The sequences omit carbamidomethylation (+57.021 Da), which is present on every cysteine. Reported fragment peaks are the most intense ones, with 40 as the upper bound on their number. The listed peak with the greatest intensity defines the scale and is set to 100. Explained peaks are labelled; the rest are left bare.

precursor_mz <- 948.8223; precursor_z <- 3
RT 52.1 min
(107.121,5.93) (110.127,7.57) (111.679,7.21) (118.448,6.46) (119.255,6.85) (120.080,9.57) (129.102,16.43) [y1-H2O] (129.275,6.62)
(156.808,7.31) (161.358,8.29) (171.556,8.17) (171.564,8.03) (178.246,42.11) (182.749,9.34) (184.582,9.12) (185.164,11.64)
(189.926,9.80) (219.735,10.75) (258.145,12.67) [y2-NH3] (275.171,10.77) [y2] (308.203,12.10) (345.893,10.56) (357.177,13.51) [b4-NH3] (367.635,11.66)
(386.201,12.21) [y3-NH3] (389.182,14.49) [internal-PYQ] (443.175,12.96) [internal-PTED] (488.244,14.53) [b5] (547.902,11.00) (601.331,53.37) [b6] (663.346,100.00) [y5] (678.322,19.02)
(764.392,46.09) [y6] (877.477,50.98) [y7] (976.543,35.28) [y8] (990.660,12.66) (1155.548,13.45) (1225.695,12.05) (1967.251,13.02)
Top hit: SSAKNIPTEDLENLENLVLTPYQQK [90%]
Calculated mass: 2843.4553 Da
Error: -3.6 ppm
Explained intensity: 58%
Backbone bonds with an ion: 7 of 24
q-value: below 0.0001
Residues the ladder does not order: S1-N5, P7-L17, P21-Q23, Q24-K25

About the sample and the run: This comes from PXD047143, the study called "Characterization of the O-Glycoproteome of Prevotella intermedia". The sample derives from Prevotella intermedia ATCC 25611 = DSM 20706. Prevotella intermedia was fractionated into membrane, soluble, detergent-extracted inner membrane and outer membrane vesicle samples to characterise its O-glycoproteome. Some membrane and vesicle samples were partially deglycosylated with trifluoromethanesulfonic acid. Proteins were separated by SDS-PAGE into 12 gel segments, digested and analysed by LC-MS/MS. Conditions of this sample: strain: ATCC 25611. Digestion protease: trypsin. Mass spectrometer used: Orbitrap Fusion Lumos.